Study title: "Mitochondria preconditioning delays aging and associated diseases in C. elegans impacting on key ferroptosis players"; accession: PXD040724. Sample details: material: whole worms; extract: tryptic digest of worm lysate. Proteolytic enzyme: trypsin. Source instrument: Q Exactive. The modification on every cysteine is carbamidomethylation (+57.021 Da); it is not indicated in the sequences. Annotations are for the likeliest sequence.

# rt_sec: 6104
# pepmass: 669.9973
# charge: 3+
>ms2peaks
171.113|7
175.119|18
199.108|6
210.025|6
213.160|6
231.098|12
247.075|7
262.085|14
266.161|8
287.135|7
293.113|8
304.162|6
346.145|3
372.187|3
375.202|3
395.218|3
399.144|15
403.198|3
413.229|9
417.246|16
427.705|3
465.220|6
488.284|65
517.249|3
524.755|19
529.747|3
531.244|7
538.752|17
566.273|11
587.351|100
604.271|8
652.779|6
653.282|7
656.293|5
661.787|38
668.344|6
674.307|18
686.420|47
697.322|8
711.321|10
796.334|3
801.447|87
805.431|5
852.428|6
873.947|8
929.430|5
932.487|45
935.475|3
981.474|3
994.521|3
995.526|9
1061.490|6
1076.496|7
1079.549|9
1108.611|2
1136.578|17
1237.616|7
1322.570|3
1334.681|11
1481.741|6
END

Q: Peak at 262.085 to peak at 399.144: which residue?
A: Gap 137.059: histidine (H), residue mass 137.059.

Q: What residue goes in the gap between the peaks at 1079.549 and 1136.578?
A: The observed gap, 57.029, agrees with the residue mass of glycine (G), 57.021.

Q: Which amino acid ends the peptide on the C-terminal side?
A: Arginine, symbol R.

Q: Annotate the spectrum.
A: [(175.119, "y1 +R"), (304.162, "y2 +E"), (417.246, "y3 +I"), (488.284, "y4 +A"), (587.351, "y5 +V"), (686.420, "y6 +V"), (801.447, "y7 +D"), (932.487, "y8 +M"), (1079.549, "y9 +F"), (1136.578, "y10 +G"), (1237.616, "y11 +T"), (1334.681, "y12 +P"), (1481.741, "y13 +F"), (805.431, "y14(2+) +K"), (873.947, "y15(2+) +H"), (262.085, "b2 +TC"), (399.144, "b3 +H"), (674.307, "b5 +KF"), (929.430, "b8 +PTG"), (465.220, "b8(2+)"), (1076.496, "b9 +F"), (538.752, "b9(2+)"), (604.271, "b10(2+) +M"), (1322.570, "b11 +D"), (661.787, "b11(2+)"), (711.321, "b12(2+) +V"), (287.135, "y2-NH3"), (656.293, "b5-H2O"), (427.705, "b7-H2O(2+)"), (529.747, "b9-H2O(2+)"), (652.779, "b11-H2O(2+)"), (171.113, "VA internal"), (199.108, "PT internal"), (247.075, "MD internal"), (266.161, "HK internal"), (346.145, "MDV internal"), (403.198, "FPTG internal"), (413.229, "HKF internal"), (653.282, "b11-H2O(2+) iso1")]

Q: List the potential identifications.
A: TCHKFPTGFMDVVAIER
Match probability: 99%

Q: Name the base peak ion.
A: The signal at m/z 587.351 corresponds to y5, namely the last 5 residues (VAIER), charge 1+.

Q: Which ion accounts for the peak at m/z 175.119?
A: m/z 175.119: y1, the last residue (R), charge 1+.

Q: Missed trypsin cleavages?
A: The enzyme failed to cut after K4, giving a count of 1.

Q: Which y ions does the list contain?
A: y1, y2, y3, y4, y5, y6, y7, y8, y9, y10, y11, y12, y13, y14 and y15.